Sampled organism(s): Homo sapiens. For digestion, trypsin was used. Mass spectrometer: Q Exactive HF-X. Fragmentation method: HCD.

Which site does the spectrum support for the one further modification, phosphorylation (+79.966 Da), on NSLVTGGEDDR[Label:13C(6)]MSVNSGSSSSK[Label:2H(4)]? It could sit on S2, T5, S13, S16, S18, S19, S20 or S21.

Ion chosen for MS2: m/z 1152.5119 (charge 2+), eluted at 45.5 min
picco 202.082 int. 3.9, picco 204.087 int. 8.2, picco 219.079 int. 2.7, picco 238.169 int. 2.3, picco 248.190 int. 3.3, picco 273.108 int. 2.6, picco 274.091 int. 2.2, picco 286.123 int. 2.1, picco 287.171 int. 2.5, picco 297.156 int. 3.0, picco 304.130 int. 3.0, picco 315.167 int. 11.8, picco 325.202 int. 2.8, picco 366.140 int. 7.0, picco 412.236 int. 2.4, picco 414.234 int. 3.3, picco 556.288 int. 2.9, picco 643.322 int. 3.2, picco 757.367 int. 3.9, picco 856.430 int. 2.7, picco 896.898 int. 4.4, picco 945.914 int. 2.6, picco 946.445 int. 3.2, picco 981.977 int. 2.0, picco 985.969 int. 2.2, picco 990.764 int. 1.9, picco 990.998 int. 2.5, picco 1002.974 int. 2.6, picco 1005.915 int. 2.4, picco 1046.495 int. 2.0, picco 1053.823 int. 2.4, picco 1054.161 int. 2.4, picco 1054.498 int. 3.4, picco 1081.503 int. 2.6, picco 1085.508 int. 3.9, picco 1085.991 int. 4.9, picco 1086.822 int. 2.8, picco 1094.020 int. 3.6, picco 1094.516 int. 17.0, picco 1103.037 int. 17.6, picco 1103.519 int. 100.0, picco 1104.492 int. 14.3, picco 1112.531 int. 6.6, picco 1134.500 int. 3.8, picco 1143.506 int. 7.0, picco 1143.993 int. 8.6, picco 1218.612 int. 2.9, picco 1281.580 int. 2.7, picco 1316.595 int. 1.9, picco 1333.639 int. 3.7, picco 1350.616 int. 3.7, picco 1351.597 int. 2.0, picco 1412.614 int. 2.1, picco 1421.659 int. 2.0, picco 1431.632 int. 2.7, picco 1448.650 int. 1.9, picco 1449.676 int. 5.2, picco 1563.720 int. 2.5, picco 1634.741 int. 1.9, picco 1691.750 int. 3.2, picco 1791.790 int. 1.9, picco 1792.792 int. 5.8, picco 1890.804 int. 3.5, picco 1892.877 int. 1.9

It is on S13, making the peptide NSLVTGGEDDR[Label:13C(6)]MS[Phospho]VNSGSSSSK[Label:2H(4)]. Take y7 at 643.322, y8 at 757.367 and y9 at 856.430: this evidence fits S13 and not S16. S13 fits y6 at 556.288, y7 at 643.322 and y8 at 757.367; the alternative, S18, fails to. A modification at S13 accounts for y6 at 556.288, y7 at 643.322 and y8 at 757.367, whereas one at S19 does not.

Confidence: very high
Annotated peaks:
y2 238.17
y3 325.20
y4 412.24
y6 556.29
y7 643.32
y8 757.37
y9 856.43
y12 1316.60
y13 1431.63
y18 1890.80
b2 202.08
b3 315.17
b4 414.23
b12 1281.58
y12-H3PO4 1218.61
y13-H3PO4 1333.64
y14-H3PO4 1448.65
y16-H3PO4 1634.74
y17-H3PO4 1691.75
y18-H3PO4 1792.79
y18-H3PO4(2+) 896.90
y19-H3PO4(2+) 946.45
y20-H3PO4(2+) 1002.97
y21-H3PO4(2+) 1046.50
b3-H2O 297.16
b13-H3PO4 1350.62
b14-H3PO4 1449.68
b15-H3PO4 1563.72
a3 287.17
parent-H3PO4(2+) 1103.52
parent-H2O(2+) 1143.51
parent-NH3(2+) 1143.99